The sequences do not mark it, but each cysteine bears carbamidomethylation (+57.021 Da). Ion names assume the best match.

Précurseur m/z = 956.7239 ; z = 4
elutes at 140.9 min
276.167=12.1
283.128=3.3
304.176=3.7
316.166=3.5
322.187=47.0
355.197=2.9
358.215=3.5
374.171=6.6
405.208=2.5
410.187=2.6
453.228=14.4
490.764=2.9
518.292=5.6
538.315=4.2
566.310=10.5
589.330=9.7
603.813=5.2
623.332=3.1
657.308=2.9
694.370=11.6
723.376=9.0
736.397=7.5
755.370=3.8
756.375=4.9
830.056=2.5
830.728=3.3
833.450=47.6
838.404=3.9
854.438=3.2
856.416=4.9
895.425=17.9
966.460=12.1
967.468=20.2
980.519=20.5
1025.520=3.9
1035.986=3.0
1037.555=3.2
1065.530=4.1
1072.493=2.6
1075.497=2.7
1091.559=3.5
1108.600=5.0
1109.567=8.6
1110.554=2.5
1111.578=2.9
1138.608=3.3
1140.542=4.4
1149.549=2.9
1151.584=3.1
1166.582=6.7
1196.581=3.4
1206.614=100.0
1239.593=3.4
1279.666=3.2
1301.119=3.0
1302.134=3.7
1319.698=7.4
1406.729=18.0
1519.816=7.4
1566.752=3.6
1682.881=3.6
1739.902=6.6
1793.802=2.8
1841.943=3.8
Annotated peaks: 276.167: y2+, 304.176: b3-H2O+, 316.166: int(PFA), 322.187: b3+, 358.215: int(LMI), 374.171: int(PEF), 405.208: y3+, 453.228: b4+, 490.764: y8++, 518.292: y4+, 538.315: a5+, 566.310: b5+, 589.330: y5+, 603.813: y10++, 623.332: b11++, 694.370: b6+, 736.397: y6+, 833.450: y7+, 980.519: y8+, 1108.600: b10+, 1109.567: y9+, 1206.614: y10+, 1239.593: y21++, 1301.119: b23-NH3++, 1319.698: y11+, 1406.729: y12+, 1519.816: y13+, 1682.881: y14+, 1739.902: y15+
Call: AHLMIQPLGFHTPECNHTGYLSLPEFPFALETR (almost certain)
PTMs: only the fixed ones
Calculated monoisotopic mass: 3822.8651 Da
Precursor error: +0.4 ppm
Share of listed intensity explained: 70%
Cleavages seen: 21 of 32
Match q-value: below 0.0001
Measured neutral mass: 3822.866 Da

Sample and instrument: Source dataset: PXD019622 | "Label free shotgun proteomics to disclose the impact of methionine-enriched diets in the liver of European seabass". The origin of the sample is Dicentrarchus labrax. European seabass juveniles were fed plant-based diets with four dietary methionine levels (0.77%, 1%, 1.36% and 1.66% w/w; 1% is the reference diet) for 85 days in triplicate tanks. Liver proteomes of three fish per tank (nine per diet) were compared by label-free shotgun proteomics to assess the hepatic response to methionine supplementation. Experimental condition: material: liver; time: 85 days of feeding. Proteins were subjected to digestion with trypsin. Source instrument: Q Exactive.